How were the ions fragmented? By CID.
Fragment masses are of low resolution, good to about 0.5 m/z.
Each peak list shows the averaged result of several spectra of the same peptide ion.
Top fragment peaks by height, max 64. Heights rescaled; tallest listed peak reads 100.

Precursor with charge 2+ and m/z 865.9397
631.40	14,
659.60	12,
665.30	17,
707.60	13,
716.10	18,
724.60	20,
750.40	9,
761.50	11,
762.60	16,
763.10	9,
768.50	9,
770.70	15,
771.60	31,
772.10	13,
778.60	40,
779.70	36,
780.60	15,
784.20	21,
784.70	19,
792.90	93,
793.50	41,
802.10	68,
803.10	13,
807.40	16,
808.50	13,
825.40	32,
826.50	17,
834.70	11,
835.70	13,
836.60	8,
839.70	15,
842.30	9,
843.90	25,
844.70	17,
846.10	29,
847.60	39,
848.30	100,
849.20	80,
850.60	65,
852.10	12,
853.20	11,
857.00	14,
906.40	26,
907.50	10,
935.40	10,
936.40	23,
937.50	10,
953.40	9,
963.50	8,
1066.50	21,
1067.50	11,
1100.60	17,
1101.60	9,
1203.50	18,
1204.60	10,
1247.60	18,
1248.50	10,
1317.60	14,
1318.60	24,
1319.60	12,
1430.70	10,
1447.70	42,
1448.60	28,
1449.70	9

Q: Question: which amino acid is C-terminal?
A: K, lysine.

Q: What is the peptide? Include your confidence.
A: TAQINHLQGHFAEHK
ID confidence: 99%
Could also be: -

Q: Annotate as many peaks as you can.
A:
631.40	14 y5,
659.60	12 none,
665.30	17 b6,
707.60	13 none,
716.10	18 none,
724.60	20 none,
750.40	9 a7 or y6-H2O,
761.50	11 none,
762.60	16 none,
763.10	9 none,
768.50	9 none,
770.70	15 none,
771.60	31 none,
772.10	13 none,
778.60	40 none,
779.70	36 none,
780.60	15 none,
784.20	21 none,
784.70	19 none,
792.90	93 b14++,
793.50	41 none,
802.10	68 none,
803.10	13 none,
807.40	16 y7-H2O,
808.50	13 none,
825.40	32 y7,
826.50	17 y7 isotope,
834.70	11 none,
835.70	13 none,
836.60	8 none,
839.70	15 none,
842.30	9 none,
843.90	25 none,
844.70	17 none,
846.10	29 none,
847.60	39 none,
848.30	100 none,
849.20	80 none,
850.60	65 none,
852.10	12 none,
853.20	11 none,
857.00	14 precursor-H2O++,
906.40	26 b8,
907.50	10 b8 isotope,
935.40	10 none,
936.40	23 y8-NH3,
937.50	10 y8-NH3 isotope,
953.40	9 y8,
963.50	8 b9,
1066.50	21 y9,
1067.50	11 y9 isotope,
1100.60	17 b10,
1101.60	9 b10 isotope,
1203.50	18 y10,
1204.60	10 y10 isotope,
1247.60	18 b11,
1248.50	10 b11 isotope,
1317.60	14 y11,
1318.60	24 b12,
1319.60	12 b12 isotope,
1430.70	10 y12,
1447.70	42 b13,
1448.60	28 b13 isotope,
1449.70	9 none

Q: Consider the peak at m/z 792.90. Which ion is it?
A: The peak at m/z 792.90 is the ion b14++, which here means the first 14 residues (TAQINHLQGHFAEH), charge 2+.

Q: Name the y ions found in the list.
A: y5, y7, y8, y9, y10, y11 and y12.